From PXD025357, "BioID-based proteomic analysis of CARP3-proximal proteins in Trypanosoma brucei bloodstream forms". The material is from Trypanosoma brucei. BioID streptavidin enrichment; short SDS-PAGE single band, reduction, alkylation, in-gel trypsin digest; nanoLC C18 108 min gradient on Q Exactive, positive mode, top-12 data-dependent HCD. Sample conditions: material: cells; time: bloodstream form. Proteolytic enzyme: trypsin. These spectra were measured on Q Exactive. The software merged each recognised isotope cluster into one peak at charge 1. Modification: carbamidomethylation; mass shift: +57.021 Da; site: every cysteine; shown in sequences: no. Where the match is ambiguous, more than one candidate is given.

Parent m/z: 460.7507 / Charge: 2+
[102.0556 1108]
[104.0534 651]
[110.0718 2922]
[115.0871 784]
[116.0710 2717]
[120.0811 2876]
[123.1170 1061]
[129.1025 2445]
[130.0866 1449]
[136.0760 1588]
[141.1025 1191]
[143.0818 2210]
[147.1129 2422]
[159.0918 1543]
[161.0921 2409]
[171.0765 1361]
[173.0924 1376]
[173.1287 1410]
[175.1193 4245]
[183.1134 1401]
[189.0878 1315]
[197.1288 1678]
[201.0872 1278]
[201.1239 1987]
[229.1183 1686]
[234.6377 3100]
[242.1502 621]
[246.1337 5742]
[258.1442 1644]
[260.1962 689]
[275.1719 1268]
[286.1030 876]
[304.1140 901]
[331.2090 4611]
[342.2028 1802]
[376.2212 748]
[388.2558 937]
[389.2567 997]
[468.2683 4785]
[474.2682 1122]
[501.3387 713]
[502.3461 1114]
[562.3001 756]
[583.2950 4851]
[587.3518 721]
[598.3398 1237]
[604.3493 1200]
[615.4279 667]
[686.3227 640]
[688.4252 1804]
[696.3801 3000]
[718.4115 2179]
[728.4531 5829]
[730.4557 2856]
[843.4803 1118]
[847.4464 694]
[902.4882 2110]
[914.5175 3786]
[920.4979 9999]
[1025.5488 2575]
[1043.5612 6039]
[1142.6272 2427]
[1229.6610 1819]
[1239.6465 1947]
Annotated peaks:
m/z 175.1193: y1 +R
m/z 331.2090: y3 +GV
m/z 468.2683: y4 +H
m/z 234.6377: y4^2
m/z 583.2950: y5 +D
m/z 696.3801: y6 +L
m/z 197.1288: a2
m/z 920.4979: p
m/z 342.2028: int LLD
m/z 110.0718: immonium H
Proposed peptide: [Gln->pyro-Glu]-QLLDHGVR, probability 0.99
Elemental formula: C40H65N13O12
Bond coverage: 5 of 7
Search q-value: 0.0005
Source protein: Variant-surface-glycoprotein phospholipase C (P09194)
Organism: Trypanosoma brucei
Stretches of unproven order: Q1-L2, G6-V7